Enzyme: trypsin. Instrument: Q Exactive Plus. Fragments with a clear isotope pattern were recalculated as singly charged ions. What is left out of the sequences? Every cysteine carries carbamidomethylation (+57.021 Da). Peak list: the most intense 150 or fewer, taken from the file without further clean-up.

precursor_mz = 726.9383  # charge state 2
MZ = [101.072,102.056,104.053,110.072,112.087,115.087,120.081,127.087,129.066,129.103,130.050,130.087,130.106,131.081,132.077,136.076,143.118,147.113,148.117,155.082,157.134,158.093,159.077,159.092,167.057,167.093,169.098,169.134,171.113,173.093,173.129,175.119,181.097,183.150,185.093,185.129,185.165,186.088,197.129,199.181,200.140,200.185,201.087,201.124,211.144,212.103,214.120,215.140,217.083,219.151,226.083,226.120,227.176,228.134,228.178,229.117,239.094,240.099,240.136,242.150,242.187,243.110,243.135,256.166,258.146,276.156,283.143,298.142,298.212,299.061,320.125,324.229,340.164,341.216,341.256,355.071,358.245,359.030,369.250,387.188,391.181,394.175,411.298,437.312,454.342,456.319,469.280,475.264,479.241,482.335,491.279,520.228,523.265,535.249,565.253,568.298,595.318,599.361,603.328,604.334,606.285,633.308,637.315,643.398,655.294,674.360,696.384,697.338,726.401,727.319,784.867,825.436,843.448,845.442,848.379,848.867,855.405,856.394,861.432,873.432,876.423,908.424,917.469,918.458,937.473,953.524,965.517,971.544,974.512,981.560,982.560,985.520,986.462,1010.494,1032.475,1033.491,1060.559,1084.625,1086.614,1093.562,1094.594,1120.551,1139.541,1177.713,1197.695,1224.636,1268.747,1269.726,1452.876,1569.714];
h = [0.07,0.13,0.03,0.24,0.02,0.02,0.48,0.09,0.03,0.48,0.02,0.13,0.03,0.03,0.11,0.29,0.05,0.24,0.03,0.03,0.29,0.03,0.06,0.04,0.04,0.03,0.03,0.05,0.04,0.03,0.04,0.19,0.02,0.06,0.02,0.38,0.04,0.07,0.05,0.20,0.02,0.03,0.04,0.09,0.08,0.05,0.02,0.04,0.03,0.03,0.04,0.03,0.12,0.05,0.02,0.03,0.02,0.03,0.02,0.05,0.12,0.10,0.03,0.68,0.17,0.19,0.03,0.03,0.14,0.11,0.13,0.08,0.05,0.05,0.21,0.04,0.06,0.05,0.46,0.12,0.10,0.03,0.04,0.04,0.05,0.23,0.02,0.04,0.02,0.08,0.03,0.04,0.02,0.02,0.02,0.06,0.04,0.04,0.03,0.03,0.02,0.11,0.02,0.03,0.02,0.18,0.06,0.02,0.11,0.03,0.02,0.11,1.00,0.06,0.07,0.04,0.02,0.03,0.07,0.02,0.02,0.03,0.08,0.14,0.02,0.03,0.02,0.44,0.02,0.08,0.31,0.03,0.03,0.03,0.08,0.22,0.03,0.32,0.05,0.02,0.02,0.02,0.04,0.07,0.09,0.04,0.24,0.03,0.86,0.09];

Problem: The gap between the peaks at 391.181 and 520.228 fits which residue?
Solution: For a gap of 129.047, the match is glutamate (E), with residue mass 129.043.

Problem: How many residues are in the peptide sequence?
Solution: The peptide is 13 residues long.

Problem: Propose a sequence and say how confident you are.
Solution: ALALLKPILEDEK (confidence 0.99)

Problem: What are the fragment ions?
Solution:
147.113	y1
276.156	y2
391.181	y3
520.228	y4
633.308	y5
843.448	y7
971.544	y8
1084.625	y9
599.361	y10++
1268.747	y11
185.129	b2
256.166	b3
369.250	b4
482.335	b5
1177.713	b11
129.103	y1-H2O
130.087	y1-NH3
258.146	y2-H2O
825.436	y7-H2O
953.524	y8-H2O
157.134	a2
341.256	a4
454.342	a5
1452.876	prec
298.212	int(LAL)
324.229	int(PIL)
411.298	int(LALL)
568.298	int(PILED)
697.338	int(PILEDE)
102.056	imm. E
130.106	y1-H2O isotope
148.117	y1 isotope

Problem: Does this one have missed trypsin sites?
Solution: The peptide contains none.

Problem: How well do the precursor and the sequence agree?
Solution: Theoretical m/z 726.9372; mass error +1.5 ppm.

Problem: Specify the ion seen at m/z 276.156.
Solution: Identity of m/z 276.156: y2 - the last 2 residues (EK), charge 1+.